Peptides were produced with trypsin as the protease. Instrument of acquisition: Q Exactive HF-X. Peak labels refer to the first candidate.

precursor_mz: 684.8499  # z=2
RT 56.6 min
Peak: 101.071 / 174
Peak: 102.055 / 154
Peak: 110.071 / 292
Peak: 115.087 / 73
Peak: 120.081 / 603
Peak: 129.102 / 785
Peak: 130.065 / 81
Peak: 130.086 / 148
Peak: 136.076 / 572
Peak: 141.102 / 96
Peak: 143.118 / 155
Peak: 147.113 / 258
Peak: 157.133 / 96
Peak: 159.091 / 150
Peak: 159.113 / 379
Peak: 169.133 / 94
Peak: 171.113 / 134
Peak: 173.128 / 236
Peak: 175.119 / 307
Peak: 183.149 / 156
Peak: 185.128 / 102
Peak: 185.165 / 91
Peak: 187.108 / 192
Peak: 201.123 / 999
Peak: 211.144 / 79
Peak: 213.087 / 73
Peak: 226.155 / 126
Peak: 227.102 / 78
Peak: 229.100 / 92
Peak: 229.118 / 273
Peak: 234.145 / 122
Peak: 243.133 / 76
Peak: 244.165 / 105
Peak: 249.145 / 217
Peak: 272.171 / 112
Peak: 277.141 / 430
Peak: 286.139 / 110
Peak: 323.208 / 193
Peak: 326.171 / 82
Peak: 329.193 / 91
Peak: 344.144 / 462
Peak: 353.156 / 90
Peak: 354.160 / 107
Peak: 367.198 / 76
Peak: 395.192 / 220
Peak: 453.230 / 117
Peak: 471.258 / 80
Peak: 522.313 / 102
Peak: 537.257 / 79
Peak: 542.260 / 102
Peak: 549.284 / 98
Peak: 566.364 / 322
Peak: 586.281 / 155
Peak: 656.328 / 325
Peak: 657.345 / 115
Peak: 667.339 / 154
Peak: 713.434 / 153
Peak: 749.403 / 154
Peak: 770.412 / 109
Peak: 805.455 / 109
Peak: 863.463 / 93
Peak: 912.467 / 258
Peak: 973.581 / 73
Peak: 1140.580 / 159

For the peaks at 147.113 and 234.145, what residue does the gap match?
Delta = 87.032; match: serine (S) (residue mass 87.032).

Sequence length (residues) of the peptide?
It contains 12 residues.

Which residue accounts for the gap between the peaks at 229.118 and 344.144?
Taking the difference yields 115.026, in agreement with aspartate (D), residue mass 115.027.

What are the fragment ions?
147.113 (y1 +K), 234.145 (y2 +S), 549.284 (y5 +TVD), 749.403 (y7 +SL), 912.467 (y8 +Y), 1140.580 (y10 +DI), 229.118 (b2 +DI), 344.144 (b3 +D), 129.102 (y1-H2O), 130.086 (y1-NH3), 201.123 (a2), 136.076 (imm(Y))

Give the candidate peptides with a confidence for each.
1. DIDIYSLTVDSK - 99%

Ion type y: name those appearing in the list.
y1, y2, y5, y7, y8 and y10.

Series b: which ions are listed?
b2 and b3.

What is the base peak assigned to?
You are looking at a2 at m/z 201.123, which corresponds to the first 2 residues (DI), charge 1+, minus CO.